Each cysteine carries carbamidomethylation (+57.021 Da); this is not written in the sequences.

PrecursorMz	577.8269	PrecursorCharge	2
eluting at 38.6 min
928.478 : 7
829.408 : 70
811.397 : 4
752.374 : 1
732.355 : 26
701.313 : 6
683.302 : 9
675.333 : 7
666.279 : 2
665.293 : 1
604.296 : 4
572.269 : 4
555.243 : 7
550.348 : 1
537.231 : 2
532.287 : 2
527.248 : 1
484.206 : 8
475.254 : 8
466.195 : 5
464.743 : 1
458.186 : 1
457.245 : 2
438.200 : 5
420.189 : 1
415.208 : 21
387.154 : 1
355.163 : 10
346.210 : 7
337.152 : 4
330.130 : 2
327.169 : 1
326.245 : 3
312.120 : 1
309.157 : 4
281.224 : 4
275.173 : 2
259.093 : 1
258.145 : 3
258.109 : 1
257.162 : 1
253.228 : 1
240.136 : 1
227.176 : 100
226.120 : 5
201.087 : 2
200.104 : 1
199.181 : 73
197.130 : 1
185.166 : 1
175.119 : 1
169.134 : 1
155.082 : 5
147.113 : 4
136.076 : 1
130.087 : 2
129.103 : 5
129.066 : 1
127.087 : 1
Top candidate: ILVPGAEEAQK [99%]
Modified residues: none
Intensity explained: 87%
Bond coverage: 9 of 10
Protein match: Protein OS-9 (OS9, Q13438)
Position in protein: 625-635
Measured neutral mass: 1153.639 Da
Residues the ladder does not order: none
Identified fragments:
| m/z | ion |
|---|---|
| 147.113 | y1 |
| 275.173 | y2 |
| 346.210 | y3 |
| 475.254 | y4 |
| 604.296 | y5 |
| 675.333 | y6 |
| 732.355 | y7 |
| 829.408 | y8 |
| 415.208 | y8²⁺ |
| 928.478 | y9 |
| 464.743 | y9²⁺ |
| 227.176 | b2 |
| 326.245 | b3 |
| 129.103 | y1-H2O |
| 130.087 | y1-NH3 |
| 257.162 | y2-H2O |
| 258.145 | y2-NH3 |
| 457.245 | y4-H2O |
| 811.397 | y8-H2O |
| 199.181 | a2 |
| 127.087 | internal-PG-CO |
| 129.066 | internal-GA |
| 155.082 | internal-PG |
| 169.134 | internal-VP-CO |
| 197.130 | internal-VP |
| 200.104 | internal-AQ |
| 201.087 | internal-AE |
| 226.120 | internal-PGA |
| 258.109 | internal-GAE |
| 259.093 | internal-EE |
| 312.120 | internal-AEE-H2O |
| 330.130 | internal-AEE |
| 355.163 | internal-PGAE |
| 387.154 | internal-GAEE |
| 484.206 | internal-PGAEE |
| 555.243 | internal-PGAEEA |

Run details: The sample material stems from Homo sapiens. Fragmentation type: HCD.